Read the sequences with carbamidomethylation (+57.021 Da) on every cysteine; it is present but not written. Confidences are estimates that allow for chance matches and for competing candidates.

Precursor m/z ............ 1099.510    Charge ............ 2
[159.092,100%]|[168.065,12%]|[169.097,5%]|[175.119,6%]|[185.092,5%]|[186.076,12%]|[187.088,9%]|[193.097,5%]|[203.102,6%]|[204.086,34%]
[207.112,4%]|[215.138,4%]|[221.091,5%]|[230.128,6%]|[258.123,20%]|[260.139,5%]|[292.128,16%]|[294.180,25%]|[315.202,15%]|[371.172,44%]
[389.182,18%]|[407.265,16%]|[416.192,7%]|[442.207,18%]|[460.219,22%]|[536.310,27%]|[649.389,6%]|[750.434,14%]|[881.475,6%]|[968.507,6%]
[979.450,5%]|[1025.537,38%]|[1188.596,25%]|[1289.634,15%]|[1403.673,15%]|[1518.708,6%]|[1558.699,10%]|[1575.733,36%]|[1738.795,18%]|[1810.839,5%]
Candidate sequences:
- TTWAYGDNTYGSMTIEIFK | high
Monoisotopic mass: 2197.0038 Da | Share of listed intensity explained: 82% | Cleavages seen: 16 of 18 | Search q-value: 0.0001 | Protein match: Uncharacterized protein (DPMN_145644, A0A9D4J1D9) | Species: Dreissena polymorpha
Peak identities:
- imm(W), 159.09
- b2-H2O, 185.09
- int(YG-CO), 193.10
- b2, 203.10
- int(TI), 215.14
- int(YG), 221.09
- int(WA-CO), 230.13
- int(WA), 258.12
- int(AYG), 292.13
- y2, 294.18
- b3-H2O, 371.17
- b3, 389.18
- y3, 407.27
- b4-H2O, 442.21
- b4, 460.22
- y4, 536.31
- y5, 649.39
- y6, 750.43
- y7, 881.48
- y8, 968.51
- y9, 1025.54
- y10, 1188.60
- y11, 1289.63
- y12, 1403.67
- y13, 1518.71
- y14-NH3, 1558.70
- y14, 1575.73
- y15, 1738.80

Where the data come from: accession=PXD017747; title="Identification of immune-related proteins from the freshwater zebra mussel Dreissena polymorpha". The sample was prepared from Dreissena polymorpha. Proteolytic enzyme: trypsin. The mass spectrometer was Q Exactive HF.